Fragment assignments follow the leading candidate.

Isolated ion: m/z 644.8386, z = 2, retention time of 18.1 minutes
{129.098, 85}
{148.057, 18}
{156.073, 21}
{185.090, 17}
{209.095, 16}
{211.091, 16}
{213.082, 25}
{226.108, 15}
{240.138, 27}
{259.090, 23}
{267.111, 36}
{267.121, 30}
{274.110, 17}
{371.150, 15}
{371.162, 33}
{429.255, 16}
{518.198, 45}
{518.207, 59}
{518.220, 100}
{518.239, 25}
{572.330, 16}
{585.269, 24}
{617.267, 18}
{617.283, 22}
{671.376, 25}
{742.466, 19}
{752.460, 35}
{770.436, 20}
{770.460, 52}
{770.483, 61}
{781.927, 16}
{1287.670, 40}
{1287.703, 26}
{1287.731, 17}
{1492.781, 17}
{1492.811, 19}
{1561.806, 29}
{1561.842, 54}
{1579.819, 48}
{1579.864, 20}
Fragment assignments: y1 148.057, y5 518.220
Suggested sequence: TNGAVVKTNANAE (about even)
Observed mass: 1287.663 Da

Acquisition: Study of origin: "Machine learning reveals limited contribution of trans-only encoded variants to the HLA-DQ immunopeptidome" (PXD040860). Sample: Homo sapiens. The sample: run type: fraction series; strain: IHW09075; material: HLA-homozygous B lymphoblastoid cells; medium: RPMI with 15% fetal bovine serum and sodium pyruvate; extract: HLA-DQ-bound peptides (SPVL3 antibody affinity eluate); fraction: RP-HPLC fraction 20. Protease: none. Measured on TripleTOF 5600.